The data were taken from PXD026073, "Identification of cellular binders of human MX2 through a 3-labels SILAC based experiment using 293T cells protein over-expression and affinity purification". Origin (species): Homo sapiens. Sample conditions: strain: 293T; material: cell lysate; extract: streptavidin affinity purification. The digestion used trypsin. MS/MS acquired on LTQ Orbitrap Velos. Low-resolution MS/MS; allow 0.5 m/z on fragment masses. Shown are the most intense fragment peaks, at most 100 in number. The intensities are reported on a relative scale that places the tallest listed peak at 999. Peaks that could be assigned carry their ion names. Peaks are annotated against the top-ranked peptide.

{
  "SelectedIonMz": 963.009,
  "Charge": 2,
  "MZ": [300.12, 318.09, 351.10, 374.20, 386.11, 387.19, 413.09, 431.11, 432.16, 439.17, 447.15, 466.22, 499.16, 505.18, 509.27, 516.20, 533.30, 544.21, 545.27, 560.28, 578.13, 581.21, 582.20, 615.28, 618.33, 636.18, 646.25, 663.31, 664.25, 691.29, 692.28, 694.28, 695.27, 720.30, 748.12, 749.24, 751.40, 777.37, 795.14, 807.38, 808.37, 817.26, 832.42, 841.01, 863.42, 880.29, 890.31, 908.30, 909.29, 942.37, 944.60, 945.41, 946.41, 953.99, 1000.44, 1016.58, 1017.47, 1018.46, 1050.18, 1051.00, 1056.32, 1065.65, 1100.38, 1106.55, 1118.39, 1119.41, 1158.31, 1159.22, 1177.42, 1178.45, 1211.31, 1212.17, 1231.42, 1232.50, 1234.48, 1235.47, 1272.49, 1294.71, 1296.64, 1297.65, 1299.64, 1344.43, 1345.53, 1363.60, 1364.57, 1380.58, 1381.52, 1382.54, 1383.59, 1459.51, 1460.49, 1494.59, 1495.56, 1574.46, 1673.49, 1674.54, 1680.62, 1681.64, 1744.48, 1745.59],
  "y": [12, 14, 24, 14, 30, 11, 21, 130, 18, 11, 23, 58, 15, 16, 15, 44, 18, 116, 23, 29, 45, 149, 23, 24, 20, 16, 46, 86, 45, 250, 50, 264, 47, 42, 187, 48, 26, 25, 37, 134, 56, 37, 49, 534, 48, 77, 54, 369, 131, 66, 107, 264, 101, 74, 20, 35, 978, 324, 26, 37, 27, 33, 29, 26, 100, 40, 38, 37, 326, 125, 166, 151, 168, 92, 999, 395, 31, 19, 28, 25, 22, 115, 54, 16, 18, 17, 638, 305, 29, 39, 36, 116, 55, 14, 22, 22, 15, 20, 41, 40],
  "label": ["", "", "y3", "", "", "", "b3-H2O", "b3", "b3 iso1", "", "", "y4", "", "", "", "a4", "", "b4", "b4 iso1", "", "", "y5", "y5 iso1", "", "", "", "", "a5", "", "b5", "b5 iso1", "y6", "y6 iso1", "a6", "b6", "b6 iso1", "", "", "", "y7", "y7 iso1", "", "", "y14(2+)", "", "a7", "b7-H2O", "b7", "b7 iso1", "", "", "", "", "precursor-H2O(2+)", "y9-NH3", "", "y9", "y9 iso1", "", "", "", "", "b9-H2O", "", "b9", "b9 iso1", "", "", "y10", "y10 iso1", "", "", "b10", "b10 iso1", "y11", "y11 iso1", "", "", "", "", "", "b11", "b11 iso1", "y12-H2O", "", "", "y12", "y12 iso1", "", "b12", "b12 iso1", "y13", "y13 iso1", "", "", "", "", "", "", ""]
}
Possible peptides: {"LMWLFGC(cam)PLLLDDVAR(+6)": 0.99}
Elemental formula: C83[13C]6H139N21O22S2
Theoretical neutral mass: 1924.0046 Da
Share of listed intensity explained: 79%
Source protein: Phosphoribosylformylglycinamidine synthase (PFAS, O15067)
Position in protein: 60-75
Protein's organism: Homo sapiens
Order taken from the database: L1-M2, P8-L9, V14-R16